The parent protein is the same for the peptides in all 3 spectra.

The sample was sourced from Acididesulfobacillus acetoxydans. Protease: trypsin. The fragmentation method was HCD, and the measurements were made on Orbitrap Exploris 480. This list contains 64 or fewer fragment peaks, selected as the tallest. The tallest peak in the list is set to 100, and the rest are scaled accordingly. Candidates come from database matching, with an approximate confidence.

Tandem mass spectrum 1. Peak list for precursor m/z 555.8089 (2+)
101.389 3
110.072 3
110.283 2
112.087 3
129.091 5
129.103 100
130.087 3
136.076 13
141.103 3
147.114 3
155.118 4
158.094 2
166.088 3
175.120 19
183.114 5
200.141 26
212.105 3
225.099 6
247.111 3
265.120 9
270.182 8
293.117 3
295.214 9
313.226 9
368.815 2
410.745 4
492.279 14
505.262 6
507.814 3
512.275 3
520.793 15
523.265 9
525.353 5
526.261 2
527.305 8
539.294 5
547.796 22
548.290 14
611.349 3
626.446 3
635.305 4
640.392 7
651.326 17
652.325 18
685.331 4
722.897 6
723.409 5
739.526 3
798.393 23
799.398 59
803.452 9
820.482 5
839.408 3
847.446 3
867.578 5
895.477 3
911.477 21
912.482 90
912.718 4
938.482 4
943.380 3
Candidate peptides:
  AKLFQNYAR (confident, 99%)
Peaks accounted for:
101.389 3 unknown
110.072 3 unknown
110.283 2 unknown
112.087 3 immonium R-NH3
129.091 5 unknown
129.103 100 unknown
130.087 3 unknown
136.076 13 immonium Y
141.103 3 unknown
147.114 3 unknown
155.118 4 unknown
158.094 2 y1-NH3
166.088 3 unknown
175.120 19 y1
183.114 5 b2-NH3
200.141 26 b2
212.105 3 unknown
225.099 6 unknown
247.111 3 unknown
265.120 9 unknown
270.182 8 unknown
293.117 3 unknown
295.214 9 b3-H2O
313.226 9 b3
368.815 2 unknown
410.745 4 unknown
492.279 14 unknown
505.262 6 unknown
507.814 3 unknown
512.275 3 unknown
520.793 15 unknown
523.265 9 y4
525.353 5 unknown
526.261 2 unknown
527.305 8 unknown
539.294 5 unknown
547.796 22 unknown
548.290 14 unknown
611.349 3 unknown
626.446 3 unknown
635.305 4 unknown
640.392 7 unknown
651.326 17 y5
652.325 18 unknown
685.331 4 unknown
722.897 6 unknown
723.409 5 unknown
739.526 3 unknown
798.393 23 y6
799.398 59 unknown
803.452 9 unknown
820.482 5 unknown
839.408 3 unknown
847.446 3 b7-H2O
867.578 5 unknown
895.477 3 unknown
911.477 21 y7
912.482 90 unknown
912.718 4 unknown
938.482 4 unknown
943.380 3 unknown

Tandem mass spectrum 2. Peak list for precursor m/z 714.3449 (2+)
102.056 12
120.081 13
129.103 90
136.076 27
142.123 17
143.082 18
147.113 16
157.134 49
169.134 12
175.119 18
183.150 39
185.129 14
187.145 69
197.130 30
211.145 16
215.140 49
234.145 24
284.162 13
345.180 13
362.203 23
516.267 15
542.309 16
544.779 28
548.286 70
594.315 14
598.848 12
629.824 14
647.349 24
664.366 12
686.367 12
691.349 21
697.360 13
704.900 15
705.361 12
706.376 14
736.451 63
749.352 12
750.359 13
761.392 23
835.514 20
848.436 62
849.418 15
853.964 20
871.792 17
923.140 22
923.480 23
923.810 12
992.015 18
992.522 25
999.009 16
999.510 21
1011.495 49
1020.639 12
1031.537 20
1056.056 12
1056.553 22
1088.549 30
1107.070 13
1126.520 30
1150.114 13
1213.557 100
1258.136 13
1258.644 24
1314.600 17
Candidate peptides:
  LTSDYSNVWQSK (confident, 99%)
Peaks accounted for:
102.056 12 unknown
120.081 13 unknown
129.103 90 y1-H2O
136.076 27 immonium Y
142.123 17 unknown
143.082 18 unknown
147.113 16 y1
157.134 49 unknown
169.134 12 unknown
175.119 18 unknown
183.150 39 unknown
185.129 14 unknown
187.145 69 a2
197.130 30 b2-H2O
211.145 16 unknown
215.140 49 b2
234.145 24 y2
284.162 13 b3-H2O
345.180 13 y3-NH3
362.203 23 y3
516.267 15 unknown
542.309 16 unknown
544.779 28 unknown
548.286 70 y4
594.315 14 unknown
598.848 12 unknown
629.824 14 unknown
647.349 24 y5
664.366 12 unknown
686.367 12 unknown
691.349 21 unknown
697.360 13 unknown
704.900 15 unknown
705.361 12 unknown
706.376 14 unknown
736.451 63 unknown
749.352 12 unknown
750.359 13 unknown
761.392 23 y6
835.514 20 unknown
848.436 62 y7
849.418 15 unknown
853.964 20 unknown
871.792 17 unknown
923.140 22 unknown
923.480 23 unknown
923.810 12 unknown
992.015 18 unknown
992.522 25 unknown
999.009 16 unknown
999.510 21 unknown
1011.495 49 y8
1020.639 12 unknown
1031.537 20 unknown
1056.056 12 unknown
1056.553 22 unknown
1088.549 30 unknown
1107.070 13 unknown
1126.520 30 y9
1150.114 13 unknown
1213.557 100 y10
1258.136 13 unknown
1258.644 24 unknown
1314.600 17 y11

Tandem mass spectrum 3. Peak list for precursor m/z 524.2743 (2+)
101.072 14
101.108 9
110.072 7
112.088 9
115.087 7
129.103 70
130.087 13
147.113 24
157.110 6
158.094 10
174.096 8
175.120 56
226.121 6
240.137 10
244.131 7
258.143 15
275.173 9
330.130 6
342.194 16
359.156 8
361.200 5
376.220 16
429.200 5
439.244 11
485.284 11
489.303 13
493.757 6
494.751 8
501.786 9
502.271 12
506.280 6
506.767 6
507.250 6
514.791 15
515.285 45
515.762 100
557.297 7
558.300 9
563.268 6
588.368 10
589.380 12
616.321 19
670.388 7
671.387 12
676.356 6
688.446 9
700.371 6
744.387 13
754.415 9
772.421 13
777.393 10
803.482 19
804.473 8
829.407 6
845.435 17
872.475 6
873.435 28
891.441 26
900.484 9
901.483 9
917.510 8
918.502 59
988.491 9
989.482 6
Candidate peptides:
  RNTLMQER (confident, 99%)
Peaks accounted for:
101.072 14 immonium Q
101.108 9 unknown
110.072 7 unknown
112.088 9 immonium R-NH3
115.087 7 unknown
129.103 70 unknown
130.087 13 unknown
147.113 24 unknown
157.110 6 y1-H2O
158.094 10 y1-NH3
174.096 8 unknown
175.120 56 y1
226.121 6 unknown
240.137 10 unknown
244.131 7 unknown
258.143 15 unknown
275.173 9 unknown
330.130 6 unknown
342.194 16 unknown
359.156 8 unknown
361.200 5 unknown
376.220 16 unknown
429.200 5 unknown
439.244 11 unknown
485.284 11 b4
489.303 13 unknown
493.757 6 unknown
494.751 8 unknown
501.786 9 unknown
502.271 12 unknown
506.280 6 unknown
506.767 6 unknown
507.250 6 unknown
514.791 15 unknown
515.285 45 unknown
515.762 100 precursor-NH3++
557.297 7 unknown
558.300 9 unknown
563.268 6 y4
588.368 10 unknown
589.380 12 unknown
616.321 19 b5
670.388 7 unknown
671.387 12 unknown
676.356 6 y5
688.446 9 unknown
700.371 6 unknown
744.387 13 b6
754.415 9 unknown
772.421 13 unknown
777.393 10 y6
803.482 19 unknown
804.473 8 unknown
829.407 6 unknown
845.435 17 a7
872.475 6 unknown
873.435 28 b7
891.441 26 y7
900.484 9 unknown
901.483 9 unknown
917.510 8 unknown
918.502 59 unknown
988.491 9 unknown
989.482 6 unknown
Probable second peptide in the scan: KDDVVLTQK (2+, m/z 523.30): y1 147.11, b2 244.13, y2 275.17, b3 359.16, y3 376.22, y4 489.30, b5 557.30

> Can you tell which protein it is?
Alpha,alpha-trehalose-phosphate synthase [UDP-forming] A (DEACI_1038, A0A8S0Y270).

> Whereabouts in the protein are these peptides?
RNTLMQER (444-451), AKLFQNYAR (501-509), LTSDYSNVWQSK (594-605).

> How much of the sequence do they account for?
Together they cover 29 out of 765 residues (4%).